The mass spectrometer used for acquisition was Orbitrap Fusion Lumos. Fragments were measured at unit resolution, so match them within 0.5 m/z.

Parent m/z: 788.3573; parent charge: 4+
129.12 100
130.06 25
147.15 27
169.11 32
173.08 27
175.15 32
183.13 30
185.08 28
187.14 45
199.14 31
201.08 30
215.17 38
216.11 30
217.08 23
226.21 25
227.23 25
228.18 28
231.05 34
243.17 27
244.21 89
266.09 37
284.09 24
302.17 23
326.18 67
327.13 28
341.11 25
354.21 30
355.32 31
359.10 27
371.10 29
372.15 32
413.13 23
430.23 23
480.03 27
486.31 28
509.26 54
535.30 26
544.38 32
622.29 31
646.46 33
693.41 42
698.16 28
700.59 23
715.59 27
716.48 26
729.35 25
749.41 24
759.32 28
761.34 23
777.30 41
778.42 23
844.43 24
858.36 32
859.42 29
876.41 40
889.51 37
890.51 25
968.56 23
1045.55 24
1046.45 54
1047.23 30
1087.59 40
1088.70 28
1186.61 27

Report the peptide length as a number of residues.
Number of residues: 28.

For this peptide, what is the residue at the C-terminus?
Lysine, K.

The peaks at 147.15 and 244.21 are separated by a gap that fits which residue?
Here the gap is 97.06, a match for proline (P) with its residue mass of 97.05.

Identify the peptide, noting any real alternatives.
LTESMTNVLEGDSMDQDVES[Phospho]PVAIHQPK - almost certain, 99%

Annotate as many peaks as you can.
129.12 y1-H2O | 244.21 y2 | 326.18 b3-H2O | 509.26 y4 | 187.14 a2 | 693.41 y6 | 777.30 b7 | 876.41 b8 or b16++ | 1087.59 y10-H3PO4 | 215.17 b2 | 889.51 y8 | 372.15 y3 | 858.36 b8-H2O | 622.29 y5 | 354.21 y3-H2O | 1088.70 y10-H3PO4 isotope | 759.32 b7-H2O or y20+++ | 1186.61 y11-H3PO4 | 147.15 y1 | 226.21 y2-H2O | 890.51 y8 isotope | 778.42 b7 isotope | 413.13 b4-H2O | 700.59 y12++

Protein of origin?
G protein-activated inward rectifier potassium channel 2 (Kcnj6, P48542), residues 6 to 33.

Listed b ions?
b2 and b7.